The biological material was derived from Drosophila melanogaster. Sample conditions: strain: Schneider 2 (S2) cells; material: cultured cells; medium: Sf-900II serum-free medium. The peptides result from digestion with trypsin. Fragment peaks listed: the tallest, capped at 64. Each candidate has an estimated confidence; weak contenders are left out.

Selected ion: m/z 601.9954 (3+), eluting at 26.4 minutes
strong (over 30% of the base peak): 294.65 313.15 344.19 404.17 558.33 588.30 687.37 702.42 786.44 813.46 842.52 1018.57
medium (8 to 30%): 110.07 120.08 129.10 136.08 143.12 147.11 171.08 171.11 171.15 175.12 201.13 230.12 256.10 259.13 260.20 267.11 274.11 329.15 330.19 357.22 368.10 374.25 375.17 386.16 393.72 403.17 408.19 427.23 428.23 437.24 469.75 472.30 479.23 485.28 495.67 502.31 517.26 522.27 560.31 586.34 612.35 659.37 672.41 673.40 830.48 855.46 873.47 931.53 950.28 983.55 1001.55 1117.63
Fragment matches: [(147.11, "y1"), (260.20, "y2"), (374.25, "y3"), (502.31, "y4"), (702.42, "y6"), (830.48, "y7"), (931.53, "y8"), (1018.57, "y9"), (1117.63, "y10"), (267.11, "b2"), (404.17, "b3"), (517.26, "b4"), (259.13, "b4++"), (588.30, "b5"), (294.65, "b5++"), (687.37, "b6"), (344.19, "b6++"), (786.44, "b7"), (393.72, "b7++"), (873.47, "b8"), (437.24, "b8++"), (129.10, "y1-H2O"), (357.22, "y3-NH3"), (485.28, "y4-NH3"), (813.46, "y7-NH3"), (1001.55, "y9-NH3"), (386.16, "b3-H2O"), (855.46, "b8-H2O"), (428.23, "b8-H2O++"), (659.37, "a6"), (143.12, "int(AV-CO)"), (171.11, "int(AV)"), (201.13, "int(VT)"), (230.12, "int(TQ)"), (110.07, "imm H")]
Best hit: HEHIAVVSTQVTQNLK [confident]
Modifications: none; Elemental formula: C78H130N24O25; Matched intensity: 66%; Bonds covered: 13 of 15; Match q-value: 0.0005; Source protein: Protein ROP (Rop, Q07327); Species: Drosophila melanogaster; Precursor neutral mass: 1802.964 Da